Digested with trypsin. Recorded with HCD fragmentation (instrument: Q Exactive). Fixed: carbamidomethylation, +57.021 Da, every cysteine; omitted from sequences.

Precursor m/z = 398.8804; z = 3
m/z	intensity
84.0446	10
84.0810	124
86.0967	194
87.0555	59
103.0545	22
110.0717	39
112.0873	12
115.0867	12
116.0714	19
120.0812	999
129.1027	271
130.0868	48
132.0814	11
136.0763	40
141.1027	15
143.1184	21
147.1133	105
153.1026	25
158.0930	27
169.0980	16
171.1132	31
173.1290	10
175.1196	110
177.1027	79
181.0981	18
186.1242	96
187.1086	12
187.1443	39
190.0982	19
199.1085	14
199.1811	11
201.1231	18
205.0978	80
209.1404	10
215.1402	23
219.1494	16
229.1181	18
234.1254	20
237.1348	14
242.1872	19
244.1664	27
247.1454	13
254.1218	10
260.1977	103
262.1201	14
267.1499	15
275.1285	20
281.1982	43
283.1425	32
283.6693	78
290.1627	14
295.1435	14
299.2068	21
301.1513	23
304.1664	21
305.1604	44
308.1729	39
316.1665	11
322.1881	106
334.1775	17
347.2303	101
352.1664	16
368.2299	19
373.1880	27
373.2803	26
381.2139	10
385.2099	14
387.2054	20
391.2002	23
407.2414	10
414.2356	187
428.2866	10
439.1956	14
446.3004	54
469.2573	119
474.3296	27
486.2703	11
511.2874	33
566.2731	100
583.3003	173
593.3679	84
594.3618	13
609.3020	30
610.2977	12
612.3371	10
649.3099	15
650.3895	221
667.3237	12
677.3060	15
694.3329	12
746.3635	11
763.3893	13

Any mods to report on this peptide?
None.

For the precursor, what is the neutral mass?
That works out to 1193.619 Da: (m/z − 1.00728) × 3.

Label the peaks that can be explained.
mz,ion
175.1196,y1
322.1881,y2
469.2573,y3
583.3003,y4
391.2002,y6++
186.1242,b2
299.2068,b3
414.2356,b4
511.2874,b5
612.3371,b6
158.0930,y1-NH3
305.1604,y2-NH3
566.2731,y4-NH3
667.3237,y5-NH3
763.3893,y6-H2O
169.0980,b2-NH3
281.1982,b3-H2O
141.1027,b3-H2O++
199.1085,b4-NH3++
247.1454,b5-H2O++
201.1231,internal-ID-CO
229.1181,internal-ID
234.1254,internal-NF-CO
242.1872,internal-KI
262.1201,internal-NF
267.1499,internal-FF-CO
295.1435,internal-FF
84.0810,Imm-K-NH3
86.0967,Imm-L/I
87.0555,Imm-N
112.0873,Imm-R-NH3
120.0812,Imm-F

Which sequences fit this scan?
GKIDPTNFFR
Conf.: 0.99
Probable co-eluting peptide: FGFVSLK, 2+, precursor 399.23. Ions: y1 147.1133, b2 205.0978, y2 260.1977, y3 347.2303, b3 352.1664, y4 446.3004, y5 593.3679, y6 650.3895